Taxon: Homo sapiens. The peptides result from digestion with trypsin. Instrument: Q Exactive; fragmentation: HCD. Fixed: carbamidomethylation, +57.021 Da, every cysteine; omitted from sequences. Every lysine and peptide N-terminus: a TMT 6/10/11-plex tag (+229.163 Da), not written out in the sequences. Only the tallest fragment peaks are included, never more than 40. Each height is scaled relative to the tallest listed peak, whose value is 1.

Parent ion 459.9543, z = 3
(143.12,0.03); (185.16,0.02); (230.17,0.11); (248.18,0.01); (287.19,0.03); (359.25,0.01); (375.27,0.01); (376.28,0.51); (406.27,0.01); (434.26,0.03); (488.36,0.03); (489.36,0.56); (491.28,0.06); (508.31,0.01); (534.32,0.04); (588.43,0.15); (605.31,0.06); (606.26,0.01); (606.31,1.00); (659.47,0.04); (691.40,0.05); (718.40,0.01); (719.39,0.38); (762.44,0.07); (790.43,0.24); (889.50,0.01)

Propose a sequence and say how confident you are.
- GFGDLAVLK (confident, 99%)

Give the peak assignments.
230.17 tag ion; 287.19 b1; 359.25 y1-NH3; 376.28 y1; 406.27 a2; 434.26 b2; 489.36 y2; 491.28 b3; 588.43 y3; 606.31 b4; 659.47 y4; 691.40 a5; 719.39 b5; 762.44 a6; 790.43 b6; 889.50 b7

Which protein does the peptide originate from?
Unconventional myosin-If (MYO1F, O00160), residues 897 to 905 (other genes whose proteins hold it: 1).